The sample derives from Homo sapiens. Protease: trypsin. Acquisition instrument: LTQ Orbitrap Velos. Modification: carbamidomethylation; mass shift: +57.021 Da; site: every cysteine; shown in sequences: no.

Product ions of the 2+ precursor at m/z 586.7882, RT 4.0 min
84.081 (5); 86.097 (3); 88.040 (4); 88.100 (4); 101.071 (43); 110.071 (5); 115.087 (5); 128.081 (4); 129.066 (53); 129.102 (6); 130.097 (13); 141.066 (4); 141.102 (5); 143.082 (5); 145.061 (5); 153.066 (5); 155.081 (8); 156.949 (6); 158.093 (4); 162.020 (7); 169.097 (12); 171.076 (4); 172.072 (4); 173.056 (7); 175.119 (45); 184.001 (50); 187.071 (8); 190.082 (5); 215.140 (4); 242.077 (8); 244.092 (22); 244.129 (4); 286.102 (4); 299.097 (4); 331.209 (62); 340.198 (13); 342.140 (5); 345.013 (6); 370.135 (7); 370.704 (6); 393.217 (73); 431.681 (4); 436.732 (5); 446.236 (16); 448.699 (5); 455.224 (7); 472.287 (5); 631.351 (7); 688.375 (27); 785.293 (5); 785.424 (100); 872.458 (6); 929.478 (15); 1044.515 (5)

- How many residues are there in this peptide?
  Length: 10 residues.

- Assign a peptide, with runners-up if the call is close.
  QDGSEWVVPR (very strong)

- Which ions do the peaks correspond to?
  88.040 [immonium D]; 101.071 [a1]; 145.061 [GS internal]; 158.093 [y1-NH3]; 173.056 [DG internal]; 175.119 [y1]; 244.092 [b2]; 370.135 [b4-H2O]; 393.217 [y6²⁺]; 436.732 [y7²⁺]; 785.424 [y6]; 872.458 [y7]; 929.478 [y8]; 1044.515 [y9]